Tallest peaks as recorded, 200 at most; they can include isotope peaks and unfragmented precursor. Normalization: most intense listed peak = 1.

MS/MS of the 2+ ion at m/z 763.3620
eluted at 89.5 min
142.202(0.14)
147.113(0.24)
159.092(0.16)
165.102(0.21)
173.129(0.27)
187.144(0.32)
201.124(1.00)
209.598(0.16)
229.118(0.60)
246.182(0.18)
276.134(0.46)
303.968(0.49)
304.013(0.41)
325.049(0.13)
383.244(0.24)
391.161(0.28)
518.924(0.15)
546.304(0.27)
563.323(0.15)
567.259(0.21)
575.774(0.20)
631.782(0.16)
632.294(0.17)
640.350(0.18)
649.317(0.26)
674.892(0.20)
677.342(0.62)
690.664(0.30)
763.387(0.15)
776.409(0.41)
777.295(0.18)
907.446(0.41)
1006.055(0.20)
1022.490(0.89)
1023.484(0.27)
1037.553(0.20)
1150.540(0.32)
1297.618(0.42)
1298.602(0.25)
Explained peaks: 147.11 y1 +K, 246.18 y2 +V, 383.24 y3 +H, 546.30 y4 +Y, 677.34 y5 +M, 776.41 y6 +V, 907.45 y7 +M, 1022.49 y8 +D, 1150.54 y9 +Q, 575.77 y9^2, 1297.62 y10 +F, 649.32 y10^2, 229.12 b2 +DI, 567.26 y9-NH3^2, 631.78 b10-H2O^2, 201.12 a2, 276.13 internal FQ, 391.16 internal FQD, 1023.48 y8 iso1
Peptide: DIFQDMVMYHVK - 0.99
Error: -0.7 ppm
Backbone bonds with an ion: 10 of 11
Neutral mass: 1524.709 Da
Residues the ladder does not order: D1-I2

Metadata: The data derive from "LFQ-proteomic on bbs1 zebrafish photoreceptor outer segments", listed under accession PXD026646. The sample comes from Danio rerio. Conditions of this sample: material: photoreceptor outer segments (retina); genotype: wild type sibling; time: adult, 5 months; extract: sucrose gradient enriched outer segments. Digest: trypsin. Measured on Q Exactive HF (HCD).